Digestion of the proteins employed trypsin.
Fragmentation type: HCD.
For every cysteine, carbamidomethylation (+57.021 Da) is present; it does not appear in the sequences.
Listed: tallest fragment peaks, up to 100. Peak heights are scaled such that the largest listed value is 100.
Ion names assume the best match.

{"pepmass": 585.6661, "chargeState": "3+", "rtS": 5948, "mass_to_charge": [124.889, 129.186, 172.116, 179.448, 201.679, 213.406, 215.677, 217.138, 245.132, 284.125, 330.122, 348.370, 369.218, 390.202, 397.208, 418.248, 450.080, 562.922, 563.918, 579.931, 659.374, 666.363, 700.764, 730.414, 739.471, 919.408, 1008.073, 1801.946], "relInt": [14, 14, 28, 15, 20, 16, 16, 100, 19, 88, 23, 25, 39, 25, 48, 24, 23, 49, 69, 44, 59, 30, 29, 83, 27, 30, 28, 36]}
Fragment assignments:
ion	m/z
y3+ +NEK	390.202
y6+ +GLV	659.374
y7+ +A	730.414
b2+ +MI	245.132
a2+	217.138
int PAD	284.125
int IPAD	397.208
Best hit: MIPADIIASIAGLVNEK (confidence 90%)
Modifications: none
Formula: C78H135N19O24S
Precursor error: +6.6 ppm
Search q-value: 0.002
Precursor neutral mass: 1753.976 Da